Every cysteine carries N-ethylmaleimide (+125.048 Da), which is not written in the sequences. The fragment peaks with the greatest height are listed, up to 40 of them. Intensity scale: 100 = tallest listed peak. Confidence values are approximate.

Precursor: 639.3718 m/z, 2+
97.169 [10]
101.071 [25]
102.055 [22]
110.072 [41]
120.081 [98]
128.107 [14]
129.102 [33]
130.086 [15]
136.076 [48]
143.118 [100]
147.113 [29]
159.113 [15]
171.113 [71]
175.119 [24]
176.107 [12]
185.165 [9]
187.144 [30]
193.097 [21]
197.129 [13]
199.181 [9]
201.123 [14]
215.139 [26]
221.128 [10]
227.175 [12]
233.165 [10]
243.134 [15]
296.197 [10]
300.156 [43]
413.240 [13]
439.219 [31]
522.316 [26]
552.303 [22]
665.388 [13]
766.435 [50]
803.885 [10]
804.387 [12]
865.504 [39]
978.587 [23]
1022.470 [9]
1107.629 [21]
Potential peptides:
1. GIELVTIIYEK (confidence 0.99)
Elemental formula: C60H100N12O18; Monoisotopic mass: 1276.7279 Da; Precursor error: +0.9 ppm; Matched intensity: 66%; Cleavages seen: 8 of 10; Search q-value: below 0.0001; Neutral mass: 1276.729 Da; Residues whose order the peaks leave open: G1-I2, Y9-E10
Marked peaks: 102.06 is E immonium, 129.10 is y1-18, 130.09 is y1-17, 136.08 is Y immonium, 143.12 is a2, 147.11 is y1, 171.11 is b2, 187.14 is internal TI-28, 197.13 is internal TI-18, 199.18 is internal II-28, 201.12 is internal VT, 215.14 is internal TI, 227.18 is internal II, 243.13 is internal IE, 300.16 is b3, 413.24 is b4, 439.22 is y3, 552.30 is y4, 665.39 is y5, 766.44 is y6, 865.50 is y7, 978.59 is y8, 1107.63 is y9

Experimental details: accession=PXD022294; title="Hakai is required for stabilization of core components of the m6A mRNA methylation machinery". organism=Drosophila melanogaster. Sample details: strain: S2R+; material: cells; genotype: control knockdown (lacZ dsRNA). The digesting enzyme was trypsin. Instrument: Q Exactive Plus, HCD.